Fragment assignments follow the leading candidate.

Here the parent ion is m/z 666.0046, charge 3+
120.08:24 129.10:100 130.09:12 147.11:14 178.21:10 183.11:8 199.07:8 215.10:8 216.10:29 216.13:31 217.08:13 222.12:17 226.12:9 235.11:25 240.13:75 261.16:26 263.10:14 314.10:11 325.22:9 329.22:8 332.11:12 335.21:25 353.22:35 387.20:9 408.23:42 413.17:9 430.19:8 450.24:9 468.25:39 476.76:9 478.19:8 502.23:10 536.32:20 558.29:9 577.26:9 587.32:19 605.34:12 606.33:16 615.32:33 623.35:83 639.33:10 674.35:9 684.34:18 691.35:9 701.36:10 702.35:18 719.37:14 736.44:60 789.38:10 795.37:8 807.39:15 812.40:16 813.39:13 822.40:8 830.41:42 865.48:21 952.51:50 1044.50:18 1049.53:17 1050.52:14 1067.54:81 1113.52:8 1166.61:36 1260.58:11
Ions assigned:
147.11,y1
261.16,y2
408.23,y3
536.32,y4
623.35,y5
736.44,y6
865.48,y7
952.51,y8
476.76,y8++
1067.54,y9
1166.61,y10
691.35,y12++
822.40,y14++
240.13,b2
353.22,b3
468.25,b4
615.32,b5
702.35,b6
830.41,b7
1044.50,b9
1260.58,b11
129.10,y1-H2O
130.09,y1-NH3
605.34,y5-H2O
606.33,y5-NH3
1049.53,y9-H2O
1050.52,y9-NH3
639.33,y11-NH3++
222.12,b2-H2O
335.21,b3-H2O
450.24,b4-H2O
684.34,b6-H2O
812.40,b7-H2O
813.39,b7-NH3
1113.52,b10-H2O
325.22,a3
587.32,a5
674.35,a6
199.07,internal-SE-H2O
215.10,internal-VD
216.10,internal-SQ
216.13,internal-SK
217.08,internal-SE
235.11,internal-FS
263.10,internal-DF
314.10,internal-DSE-H2O
329.22,internal-ISK
332.11,internal-DSE
430.19,internal-SQVD
478.19,internal-DFSQ
120.08,immonium F
Best hit: [-18.0106]-EKIDFSQVDSEISKFNK (secure)
Chemical formula: C89H138N22O30
Calculated monoisotopic mass: 1994.9949 Da
Precursor error: -1.5 ppm
Bonds covered: 15 of 16
Measured neutral mass: 1994.992 Da

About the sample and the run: In terms of species, the sample is from Borreliella burgdorferi. Sample details: run type: fraction series; strain: B31-5A4; extract: total proteome, high pH reversed-phase fractionation; fraction: fraction 3.